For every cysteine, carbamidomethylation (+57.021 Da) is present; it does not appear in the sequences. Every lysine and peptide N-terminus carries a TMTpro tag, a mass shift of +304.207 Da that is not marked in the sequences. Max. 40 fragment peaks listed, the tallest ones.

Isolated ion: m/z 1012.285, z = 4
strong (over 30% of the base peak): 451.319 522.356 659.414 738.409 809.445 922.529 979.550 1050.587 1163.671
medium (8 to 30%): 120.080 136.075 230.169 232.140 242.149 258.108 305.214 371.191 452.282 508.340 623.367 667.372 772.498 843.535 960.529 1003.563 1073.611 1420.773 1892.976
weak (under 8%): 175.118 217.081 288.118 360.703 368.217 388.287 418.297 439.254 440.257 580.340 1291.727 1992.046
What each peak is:
120.08 imm. F
136.08 imm. Y
217.08 internal SE
242.15 internal LQ
258.11 internal QE
288.12 internal EAS
305.21 intact tag
371.19 internal LQE
451.32 y1
452.28 b1
522.36 y2
580.34 b2
659.41 y3
667.37 b3
738.41 b4
772.50 y4
809.45 b5
843.54 y5
922.53 b6
979.55 b7
1003.56 y6
1050.59 b8
1163.67 b9
1291.73 b10
1420.77 b11
1892.98 y14
1992.05 y15
Assignment: FQSAAIGALQEASEAYLVGLFEDTNLCAIHAK, probability 99%
Precursor neutral mass: 4045.111 Da; Order not shown by the fragments: A12-L17, G19-L26

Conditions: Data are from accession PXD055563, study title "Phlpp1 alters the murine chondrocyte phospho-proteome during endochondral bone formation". The sample was taken from Mus musculus. Conditions of this sample: material: chondrocytes; extract: total protein (unenriched); fraction: 12. Proteins were digested with trypsin. Which instrument? Orbitrap Fusion Lumos.